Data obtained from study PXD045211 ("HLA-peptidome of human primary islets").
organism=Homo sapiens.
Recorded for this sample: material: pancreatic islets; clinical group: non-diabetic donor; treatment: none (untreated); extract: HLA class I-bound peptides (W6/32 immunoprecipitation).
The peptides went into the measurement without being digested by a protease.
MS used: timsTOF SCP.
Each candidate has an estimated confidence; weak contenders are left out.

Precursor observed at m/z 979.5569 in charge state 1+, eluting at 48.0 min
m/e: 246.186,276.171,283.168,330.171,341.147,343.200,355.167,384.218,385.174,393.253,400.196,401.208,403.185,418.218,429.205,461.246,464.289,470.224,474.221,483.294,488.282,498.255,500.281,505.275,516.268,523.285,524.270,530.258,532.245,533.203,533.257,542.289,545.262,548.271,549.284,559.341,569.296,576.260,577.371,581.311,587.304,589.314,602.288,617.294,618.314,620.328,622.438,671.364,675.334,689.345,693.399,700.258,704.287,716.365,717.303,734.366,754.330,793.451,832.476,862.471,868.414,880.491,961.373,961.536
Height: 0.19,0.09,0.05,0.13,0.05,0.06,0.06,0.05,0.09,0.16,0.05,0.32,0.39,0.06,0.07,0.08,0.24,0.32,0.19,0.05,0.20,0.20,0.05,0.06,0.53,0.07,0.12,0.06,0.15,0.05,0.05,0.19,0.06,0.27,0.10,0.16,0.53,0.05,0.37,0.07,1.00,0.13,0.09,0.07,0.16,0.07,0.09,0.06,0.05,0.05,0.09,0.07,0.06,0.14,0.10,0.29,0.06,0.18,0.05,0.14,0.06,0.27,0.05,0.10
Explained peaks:
246.186 → y2
393.253 → y3
464.289 → y4
577.371 → y5
793.451 → y7
403.185 → b4
516.268 → b5
587.304 → b6
734.366 → b7
862.471 → b8
385.174 → b4-H2O
498.255 → b5-H2O
569.296 → b6-H2O
716.365 → b7-H2O
961.536 → prec-H2O
276.171 → internal FK
330.171 → internal TDL
401.208 → internal TDLA
Plausible peptides: {"SVTDLAFKV": 0.99}
Mods: none
Elemental formula: C45H74N10O14
Theoretical neutral mass: 978.5386 Da
Share of listed intensity explained: 54%
Bond coverage: 6 of 8
Protein: Histone deacetylase 7 (HDAC7, Q8WUI4)
Residues: 644-652
Observed mass: 978.550 Da
Order taken from the database: S1-V2, T3-D4